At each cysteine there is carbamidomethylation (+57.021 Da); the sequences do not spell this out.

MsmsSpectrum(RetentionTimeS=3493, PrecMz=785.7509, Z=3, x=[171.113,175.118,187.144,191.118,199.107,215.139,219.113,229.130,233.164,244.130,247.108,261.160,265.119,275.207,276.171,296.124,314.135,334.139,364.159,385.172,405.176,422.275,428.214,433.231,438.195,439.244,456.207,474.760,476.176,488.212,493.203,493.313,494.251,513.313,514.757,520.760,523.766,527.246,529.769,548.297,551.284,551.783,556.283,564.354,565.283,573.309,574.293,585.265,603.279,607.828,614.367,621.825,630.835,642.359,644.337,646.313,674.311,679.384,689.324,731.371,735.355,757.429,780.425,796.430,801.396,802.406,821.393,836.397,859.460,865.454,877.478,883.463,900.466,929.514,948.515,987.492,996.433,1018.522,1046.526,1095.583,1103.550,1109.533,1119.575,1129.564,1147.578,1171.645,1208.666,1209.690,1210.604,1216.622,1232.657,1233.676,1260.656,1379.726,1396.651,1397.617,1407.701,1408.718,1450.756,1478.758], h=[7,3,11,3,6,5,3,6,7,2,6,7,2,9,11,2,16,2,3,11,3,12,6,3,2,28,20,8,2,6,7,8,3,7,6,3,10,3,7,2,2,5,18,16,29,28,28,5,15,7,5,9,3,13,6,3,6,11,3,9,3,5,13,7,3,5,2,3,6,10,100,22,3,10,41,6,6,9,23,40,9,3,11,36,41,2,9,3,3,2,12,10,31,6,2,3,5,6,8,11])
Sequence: AATLREPGSYTLFAPTDAAFKK, 0.99
PTMs: none
Monoisotopic mass: 2354.2270 Da
Precursor error: +1.6 ppm
Explained intensity: 75%
Bonds covered: 16 of 21
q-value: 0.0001
Explained peaks: int. PT-CO at 171.113, int. TL-CO at 187.144, int. FA-CO at 191.118, int. PT at 199.107, int. TL at 215.139, int. FA at 219.113, int. LF-CO at 233.164, b_3 at 244.130, int. YT-H2O at 247.108, int. LF at 261.160, int. YT at 265.119, y_2 at 275.207, int. FK at 276.171, int. PTD-H2O at 296.124, int. PTD at 314.135, int. APTD at 385.172, int. PGSY at 405.176, y_3 at 422.275, b_9-H2O 2+ at 433.231, y_8 2+ at 439.244, int. PTDAA at 456.207, y_9 2+ at 474.760, y_4 at 493.313, b_5 at 513.313, b_10-H2O 2+ at 514.757, b_10 2+ at 523.766, y_10 2+ at 548.297, y_5 at 564.354, b_11-H2O 2+ at 565.283, b_11 2+ at 574.293, int. PTDAAF at 603.279, b_12-H2O 2+ at 621.825, b_12 2+ at 630.835, b_6 at 642.359, y_6 at 679.384, b_14-NH3 2+ at 731.371, y_7 at 780.425, b_8 at 796.430, y_8-H2O at 859.460, b_9-H2O at 865.454, y_8 at 877.478, b_9 at 883.463, y_9 at 948.515, b_10 at 1046.526, y_10 at 1095.583, a_11 at 1119.575, b_11-H2O at 1129.564, b_11 at 1147.578, y_11 at 1208.666, a_12 at 1232.657, b_12 at 1260.656, b_14 at 1478.758

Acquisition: Biological source: Dreissena polymorpha. Digestion was done with trypsin. Measurements were performed with Q Exactive HF as the instrument.